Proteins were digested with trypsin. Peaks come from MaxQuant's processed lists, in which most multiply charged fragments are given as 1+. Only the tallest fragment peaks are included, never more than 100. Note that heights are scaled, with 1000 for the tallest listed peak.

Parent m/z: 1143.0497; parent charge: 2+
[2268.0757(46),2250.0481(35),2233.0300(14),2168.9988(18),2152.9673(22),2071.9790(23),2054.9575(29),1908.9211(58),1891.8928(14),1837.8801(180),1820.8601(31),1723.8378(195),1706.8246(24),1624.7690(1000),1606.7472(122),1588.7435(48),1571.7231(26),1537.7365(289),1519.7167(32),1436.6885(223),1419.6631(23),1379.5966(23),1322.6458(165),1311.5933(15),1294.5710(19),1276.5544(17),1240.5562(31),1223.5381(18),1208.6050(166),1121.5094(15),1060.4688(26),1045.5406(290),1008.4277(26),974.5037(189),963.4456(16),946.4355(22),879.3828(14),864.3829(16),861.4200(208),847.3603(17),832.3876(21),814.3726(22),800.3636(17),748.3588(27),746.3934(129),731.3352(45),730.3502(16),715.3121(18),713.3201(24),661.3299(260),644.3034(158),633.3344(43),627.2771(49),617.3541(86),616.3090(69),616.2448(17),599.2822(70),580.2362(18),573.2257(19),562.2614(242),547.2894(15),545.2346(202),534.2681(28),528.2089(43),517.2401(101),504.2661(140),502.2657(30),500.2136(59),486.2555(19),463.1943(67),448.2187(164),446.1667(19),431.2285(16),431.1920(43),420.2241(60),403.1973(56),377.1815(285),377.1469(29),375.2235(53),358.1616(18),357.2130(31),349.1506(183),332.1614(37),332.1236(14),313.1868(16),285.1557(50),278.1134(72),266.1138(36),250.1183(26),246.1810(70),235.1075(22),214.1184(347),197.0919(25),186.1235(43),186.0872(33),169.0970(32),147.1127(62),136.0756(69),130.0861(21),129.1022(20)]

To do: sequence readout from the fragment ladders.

Since the precursor at m/z 1143.0497 has charge 2+, its neutral mass is 2284.085 Da.

y ladder, read from the C-terminal end, beginning with water plus a proton (19.018):
y1 147.1127: +128.0949 = K
y2 246.1810: +99.0683 = V
y3 375.2235: +129.0425 = E
y4 504.2661: +129.0426 = E
y5 617.3541: +113.0880 = L/I
y6 746.3934: +129.0393 = E
y7 861.4200: +115.0266 = D
y8 974.5037: +113.0837 = L/I
y9 1045.5406: +71.0369 = A
y10 1208.6050: +163.0644 = Y
y11 1322.6458: +114.0408 = N
y12 1436.6885: +114.0427 = N
y13 1537.7365: +101.0480 = T
y14 1624.7690: +87.0325 = S
y15 1723.8378: +99.0688 = V
y16 1837.8801: +114.0423 = N
y17 1908.9211: +71.0410 = A
y18 2071.9790: +163.0579 = Y
Going from the last y ion to the whole peptide (MH+): 213.11 = a gap consistent with G + R, or N + V

b ladder, read from the N-terminal end, beginning with a proton (1.007):
b2 214.1184: +213.1111 = a gap consistent with G + R, or N + V
b3 377.1815: +163.0631 = Y
b4 448.2187: +71.0372 = A
b5 562.2614: +114.0427 = N
b6 661.3299: +99.0685 = V
b7 748.3588: +87.0289 = S
b9 963.4456: +215.0868 = a gap consistent with N + T, or Q + S
b11 1240.5562: +277.1106 = a gap consistent with N + Y
b12 1311.5933: +71.0371 = A

Reading, N- to C-terminus: <gap 213.1111>YANVSTNNYALDELEEVK (unresolved stretches are given as masses). Leu and Ile weigh the same, so both are written L.

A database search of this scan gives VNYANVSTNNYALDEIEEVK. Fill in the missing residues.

VN weighs 213.111, for the gap of 213.1111.
Whole peptide: calculated 2284.086 Da, measured 2284.085.

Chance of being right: 95%
Fragment matches:
m/z 129.1022: y1-18
m/z 130.0861: y1-17
m/z 136.0756: imm Y
m/z 147.1127: y1
m/z 186.0872: AN internal
m/z 186.1235: a2
m/z 197.0919: b2-17
m/z 214.1184: b2
m/z 235.1075: YA internal
m/z 246.1810: y2
m/z 250.1183: NY-28 internal
m/z 278.1134: NY internal
m/z 285.1557: ANV internal
m/z 349.1506: NYA internal
m/z 357.2130: y3-18
m/z 358.1616: LDE internal
m/z 375.2235: y3
m/z 377.1815: b3
m/z 420.2241: a4
m/z 431.1920: b4-17
m/z 448.2187: b4
m/z 463.1943: NYAN internal
m/z 486.2555: y4-18
m/z 504.2661: y4
m/z 534.2681: a5
m/z 545.2346: b5-17
m/z 562.2614: b5
m/z 617.3541: y5
m/z 633.3344: a6
m/z 644.3034: b6-17
m/z 661.3299: b6
m/z 730.3502: b7-18
m/z 731.3352: b7-17
m/z 746.3934: y6
m/z 748.3588: b7
m/z 832.3876: b8-17
m/z 861.4200: y7
m/z 963.4456: b9
m/z 974.5037: y8
m/z 1045.5406: y9
m/z 1060.4688: b10-17
m/z 1208.6050: y10
m/z 1223.5381: b11-17
m/z 1240.5562: b11
m/z 1294.5710: b12-17
m/z 1311.5933: b12
m/z 1322.6458: y11
m/z 1419.6631: y12-17
m/z 1436.6885: y12
m/z 1519.7167: y13-18
m/z 1537.7365: y13
m/z 1606.7472: y14-18
m/z 1624.7690: y14
m/z 1706.8246: y15-17
m/z 1723.8378: y15
m/z 1820.8601: y16-17
m/z 1837.8801: y16
m/z 1891.8928: y17-17
m/z 1908.9211: y17
m/z 2054.9575: y18-17
m/z 2071.9790: y18
m/z 2168.9988: y19-17